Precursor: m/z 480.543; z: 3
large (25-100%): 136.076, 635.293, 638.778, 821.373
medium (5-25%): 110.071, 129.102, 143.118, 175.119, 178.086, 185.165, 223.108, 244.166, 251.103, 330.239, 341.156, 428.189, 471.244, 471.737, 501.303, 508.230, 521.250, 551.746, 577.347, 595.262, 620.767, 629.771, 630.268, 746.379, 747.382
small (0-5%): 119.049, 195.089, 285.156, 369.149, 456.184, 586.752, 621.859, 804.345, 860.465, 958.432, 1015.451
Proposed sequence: YSSSGHWNNTMR (prob. 99%)
Elemental formula: C60H86N20O20S
Explained intensity: 68%
Bonds covered: 9 of 11
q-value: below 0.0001
Source protein: PA14 domain-containing protein (Amuc_1246, B2URI6)
Position in protein: 317-328
Organism: Akkermansia muciniphila
Neutral mass: 1438.607 Da
Labelled peaks:
136.076 imm. Y
821.373 y6
638.778 y11++
635.293 y5
595.262 y10++
223.108 a2
110.071 imm. H
175.119 y1
551.746 y9++
508.230 y8++
630.268 y11-NH3++
521.250 y4
629.771 y11-H2O++
251.103 b2
586.752 y10-NH3++
369.149 int. SSGH
195.089 int. GH
958.432 y7
1015.451 y8
804.345 y6-NH3

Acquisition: Biological source: Akkermansia muciniphila ATCC BAA-835. Recorded for this sample: strain: MucT (ATCC BAA-835); material: cells; medium: basal medium; treatment: vehicle control; time: 12 h. The digest was prepared with trypsin. Acquisition: HCD on Orbitrap Exploris 480.